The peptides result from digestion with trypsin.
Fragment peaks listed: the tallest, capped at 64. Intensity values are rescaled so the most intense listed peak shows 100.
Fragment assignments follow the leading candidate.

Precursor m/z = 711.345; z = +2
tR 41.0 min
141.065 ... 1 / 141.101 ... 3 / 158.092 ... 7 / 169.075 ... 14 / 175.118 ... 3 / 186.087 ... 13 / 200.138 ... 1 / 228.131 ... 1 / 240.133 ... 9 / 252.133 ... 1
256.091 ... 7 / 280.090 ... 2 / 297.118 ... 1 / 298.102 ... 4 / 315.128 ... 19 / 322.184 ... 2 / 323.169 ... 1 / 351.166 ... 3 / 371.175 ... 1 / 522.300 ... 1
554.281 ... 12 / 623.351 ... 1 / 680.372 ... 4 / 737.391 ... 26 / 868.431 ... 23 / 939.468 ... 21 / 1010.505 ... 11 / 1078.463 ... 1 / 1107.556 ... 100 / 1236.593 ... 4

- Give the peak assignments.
    175.12 y1+
  322.18 y2+
  522.30 y4+
  623.35 y5+
  680.37 y6+
  737.39 y7+
  868.43 y8+
  939.47 y9+
  1010.51 y10+
  1107.56 y11+
  554.28 y11++
  1236.59 y12+
  186.09 b2+
  315.13 b3+
  297.12 b3-H2O+
  298.10 b3-NH3+
  158.09 a2+
  240.13 internal-PAA
  371.18 internal-PAAM

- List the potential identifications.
  1. NAEPAAMGGTSIFR, probability 99%

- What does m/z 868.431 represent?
  That peak, m/z 868.431, is y8+: the last 8 residues (MGGTSIFR), charge 1+.

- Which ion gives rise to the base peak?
  m/z 1107.556 is identified as y11+, representing the last 11 residues (PAAMGGTSIFR), charge 1+.